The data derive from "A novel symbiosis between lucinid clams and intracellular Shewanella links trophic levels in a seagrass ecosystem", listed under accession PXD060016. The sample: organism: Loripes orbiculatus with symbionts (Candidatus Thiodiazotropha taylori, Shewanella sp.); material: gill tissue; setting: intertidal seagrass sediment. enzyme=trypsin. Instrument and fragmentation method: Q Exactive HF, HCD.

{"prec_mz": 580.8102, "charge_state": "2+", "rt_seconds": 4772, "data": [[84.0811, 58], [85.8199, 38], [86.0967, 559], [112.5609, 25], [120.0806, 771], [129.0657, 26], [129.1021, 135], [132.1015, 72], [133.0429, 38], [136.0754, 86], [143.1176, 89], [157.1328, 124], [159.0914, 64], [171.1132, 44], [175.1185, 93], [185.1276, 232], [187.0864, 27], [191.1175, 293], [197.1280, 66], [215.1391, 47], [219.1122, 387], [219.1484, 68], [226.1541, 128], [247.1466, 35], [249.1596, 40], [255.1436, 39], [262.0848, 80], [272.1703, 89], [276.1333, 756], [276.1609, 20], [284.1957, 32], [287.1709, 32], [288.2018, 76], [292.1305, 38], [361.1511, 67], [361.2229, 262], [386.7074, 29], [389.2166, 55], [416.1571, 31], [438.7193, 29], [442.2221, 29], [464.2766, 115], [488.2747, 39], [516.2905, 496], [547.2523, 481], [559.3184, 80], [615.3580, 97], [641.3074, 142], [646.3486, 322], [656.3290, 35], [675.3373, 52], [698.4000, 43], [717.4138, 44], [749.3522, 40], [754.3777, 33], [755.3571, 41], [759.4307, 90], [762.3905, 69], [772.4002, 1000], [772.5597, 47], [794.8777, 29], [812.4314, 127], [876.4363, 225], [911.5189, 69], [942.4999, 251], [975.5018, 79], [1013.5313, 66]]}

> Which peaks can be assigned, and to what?
84.0811: K-NH3 immonium | 86.0967: L/I immonium | 120.0806: F immonium | 129.0657: int AG | 132.1015: y1 | 133.0429: C(cam) immonium | 143.1176: int GL-CO | 171.1132: int GL | 191.1175: a2 | 219.1122: b2 | 226.1541: int PK | 276.1333: b3 | 292.1305: y2 | 361.2229: a4 | 386.7074: y7++ | 389.2166: b4 | 416.1571: int PTGC[Carbamidomethyl] | 547.2523: y5 | 641.3074: int PKPTGC[Carbamidomethyl] | 772.4002: y7 | 942.4999: y9 | 1013.5313: y10

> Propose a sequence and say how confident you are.
1. FAGLPKPTGC[Carbamidomethyl]I: very strong, 99%

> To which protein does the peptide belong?
Sulfurtransferase (JAY77_13135, A0A9E4NLR8, Candidatus Thiodiazotropha), residues 100 to 110; the same sequence is also encoded elsewhere (other genes: 2).

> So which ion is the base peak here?
Ion: y7. m/z: 772.4002. Corresponds to the last 7 residues (PKPTGCI), charge 1+.